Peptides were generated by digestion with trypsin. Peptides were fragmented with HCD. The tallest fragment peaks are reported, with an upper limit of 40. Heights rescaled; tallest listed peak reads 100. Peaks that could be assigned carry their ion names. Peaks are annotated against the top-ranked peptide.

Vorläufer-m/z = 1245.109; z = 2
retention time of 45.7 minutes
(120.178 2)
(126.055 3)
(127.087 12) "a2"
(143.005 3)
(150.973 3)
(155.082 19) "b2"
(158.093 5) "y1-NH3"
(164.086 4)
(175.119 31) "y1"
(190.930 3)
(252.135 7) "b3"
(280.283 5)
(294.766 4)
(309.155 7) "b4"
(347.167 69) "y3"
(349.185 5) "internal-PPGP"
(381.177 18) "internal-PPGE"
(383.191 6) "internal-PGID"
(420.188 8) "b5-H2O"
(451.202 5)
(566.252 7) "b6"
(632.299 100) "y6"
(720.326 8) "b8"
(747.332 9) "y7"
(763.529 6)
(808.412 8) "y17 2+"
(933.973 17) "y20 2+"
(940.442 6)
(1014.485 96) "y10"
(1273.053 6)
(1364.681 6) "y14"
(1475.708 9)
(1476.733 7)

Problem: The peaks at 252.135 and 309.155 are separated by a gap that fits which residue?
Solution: Spacing 57.020 -> glycine (G), residue mass 57.021.

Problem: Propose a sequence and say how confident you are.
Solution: {"GPPGEQGPPGPPGPPGVPGIDGIDGDR": "99%"}

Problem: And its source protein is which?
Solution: Collagen alpha-1(IX) chain (COL9A1, P20849), residues 269 to 295.

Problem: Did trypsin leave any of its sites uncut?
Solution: No missed sites.